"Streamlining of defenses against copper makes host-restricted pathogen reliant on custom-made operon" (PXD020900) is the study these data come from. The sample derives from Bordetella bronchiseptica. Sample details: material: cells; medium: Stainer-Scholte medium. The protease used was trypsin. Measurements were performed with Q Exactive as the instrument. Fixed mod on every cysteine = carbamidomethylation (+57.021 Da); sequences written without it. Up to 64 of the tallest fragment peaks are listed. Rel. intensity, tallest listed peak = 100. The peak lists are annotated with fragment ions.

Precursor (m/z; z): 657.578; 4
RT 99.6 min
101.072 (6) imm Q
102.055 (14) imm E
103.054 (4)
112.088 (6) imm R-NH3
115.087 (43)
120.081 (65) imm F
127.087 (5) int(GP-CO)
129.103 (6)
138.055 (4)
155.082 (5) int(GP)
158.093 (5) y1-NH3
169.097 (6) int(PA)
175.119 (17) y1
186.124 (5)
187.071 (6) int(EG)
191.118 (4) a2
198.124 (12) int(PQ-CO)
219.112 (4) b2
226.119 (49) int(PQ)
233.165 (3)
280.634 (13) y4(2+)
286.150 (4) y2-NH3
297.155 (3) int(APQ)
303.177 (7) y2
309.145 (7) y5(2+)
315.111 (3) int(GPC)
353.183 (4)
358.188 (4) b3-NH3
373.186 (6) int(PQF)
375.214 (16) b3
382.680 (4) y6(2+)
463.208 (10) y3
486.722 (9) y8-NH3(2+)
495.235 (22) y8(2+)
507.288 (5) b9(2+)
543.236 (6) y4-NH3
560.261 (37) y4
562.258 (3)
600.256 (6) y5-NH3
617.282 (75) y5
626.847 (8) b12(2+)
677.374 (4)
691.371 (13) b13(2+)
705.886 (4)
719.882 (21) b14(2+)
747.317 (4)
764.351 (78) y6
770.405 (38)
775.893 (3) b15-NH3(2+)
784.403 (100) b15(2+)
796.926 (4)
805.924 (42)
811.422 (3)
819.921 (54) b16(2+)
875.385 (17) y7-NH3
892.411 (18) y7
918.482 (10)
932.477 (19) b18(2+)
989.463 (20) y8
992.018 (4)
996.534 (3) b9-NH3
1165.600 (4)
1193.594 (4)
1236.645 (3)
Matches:
#1 FARPVGQTRPAAEGEAPQFGPCQR, 0.99
PTMs: only the fixed ones
Molecular formula: C113H175N37O34S
Calculated mass: 2626.2823 Da
Matched intensity: 80%
Protein match: fumarylacetoacetase (fahA, A0ABR4RMW5)
Residues: 183-206
Observed mass: 2626.283 Da